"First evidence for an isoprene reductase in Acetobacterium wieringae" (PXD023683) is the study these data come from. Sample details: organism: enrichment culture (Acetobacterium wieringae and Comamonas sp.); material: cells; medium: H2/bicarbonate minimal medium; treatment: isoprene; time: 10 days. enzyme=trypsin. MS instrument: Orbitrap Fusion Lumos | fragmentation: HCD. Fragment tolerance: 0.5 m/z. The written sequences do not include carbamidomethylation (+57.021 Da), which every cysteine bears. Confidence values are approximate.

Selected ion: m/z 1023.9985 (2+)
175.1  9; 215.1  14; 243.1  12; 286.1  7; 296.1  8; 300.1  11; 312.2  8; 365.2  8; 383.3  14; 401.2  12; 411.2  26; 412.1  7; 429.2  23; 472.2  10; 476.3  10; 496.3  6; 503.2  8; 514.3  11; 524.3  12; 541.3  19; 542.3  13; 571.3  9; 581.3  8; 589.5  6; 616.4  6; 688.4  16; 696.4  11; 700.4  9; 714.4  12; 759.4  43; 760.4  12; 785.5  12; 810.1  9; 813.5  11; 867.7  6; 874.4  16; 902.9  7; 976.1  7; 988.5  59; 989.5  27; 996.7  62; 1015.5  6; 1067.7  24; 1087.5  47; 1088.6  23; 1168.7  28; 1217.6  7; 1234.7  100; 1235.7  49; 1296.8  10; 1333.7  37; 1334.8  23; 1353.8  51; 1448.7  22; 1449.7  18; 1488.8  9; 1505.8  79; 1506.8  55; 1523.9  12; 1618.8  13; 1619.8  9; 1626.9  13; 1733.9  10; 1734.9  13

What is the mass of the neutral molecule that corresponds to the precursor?
Evaluating 2 × (m/z − 1.00728) gives 2045.982 Da.

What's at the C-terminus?
Arginine, i.e. R.

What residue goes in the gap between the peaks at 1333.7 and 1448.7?
Gap 115.0: aspartate (D), residue mass 115.0.

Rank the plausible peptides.
ELADLGDVFVNDAFGTAHR
Confidence: 99%

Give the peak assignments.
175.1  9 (y1); 215.1  14 (a2); 243.1  12 (b2); 286.1  7 (a3); 296.1  8 (b3-H2O); 300.1  11 (unknown); 312.2  8 (y2); 365.2  8 (y3-H2O); 383.3  14 (y3); 401.2  12 (a4); 411.2  26 (b4-H2O); 412.1  7 (b4-H2O 13C); 429.2  23 (b4); 472.2  10 (unknown); 476.3  10 (unknown); 496.3  6 (unknown); 503.2  8 (unknown); 514.3  11 (a5); 524.3  12 (b5-H2O or y5-NH3); 541.3  19 (y5); 542.3  13 (b5); 571.3  9 (a6); 581.3  8 (b6-H2O); 589.5  6 (unknown); 616.4  6 (unknown); 688.4  16 (y6); 696.4  11 (b7-H2O); 700.4  9 (unknown); 714.4  12 (b7); 759.4  43 (y7); 760.4  12 (y7 13C); 785.5  12 (a8); 810.1  9 (y15²⁺); 813.5  11 (b8); 867.7  6 (y16²⁺); 874.4  16 (y8); 902.9  7 (y17²⁺); 976.1  7 (unknown); 988.5  59 (y9); 989.5  27 (y9 13C); 996.7  62 (unknown); 1015.5  6 (unknown); 1067.7  24 (unknown); 1087.5  47 (y10); 1088.6  23 (y10 13C); 1168.7  28 (unknown); 1217.6  7 (y11-NH3); 1234.7  100 (y11); 1235.7  49 (y11 13C); 1296.8  10 (unknown); 1333.7  37 (y12); 1334.8  23 (y12 13C); 1353.8  51 (unknown); 1448.7  22 (y13); 1449.7  18 (y13 13C); 1488.8  9 (b14-H2O); 1505.8  79 (y14); 1506.8  55 (unknown); 1523.9  12 (unknown); 1618.8  13 (y15); 1619.8  9 (y15 13C); 1626.9  13 (unknown); 1733.9  10 (y16); 1734.9  13 (y16 13C)

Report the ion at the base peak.
The identity of the m/z 1234.7 peak is y11: the last 11 residues (FVNDAFGTAHR), charge 1+.

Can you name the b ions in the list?
b2, b4, b5, b7 and b8.

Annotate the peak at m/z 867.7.
It is y16²⁺ at m/z 867.7: the last 16 residues (DLGDVFVNDAFGTAHR), charge 2+.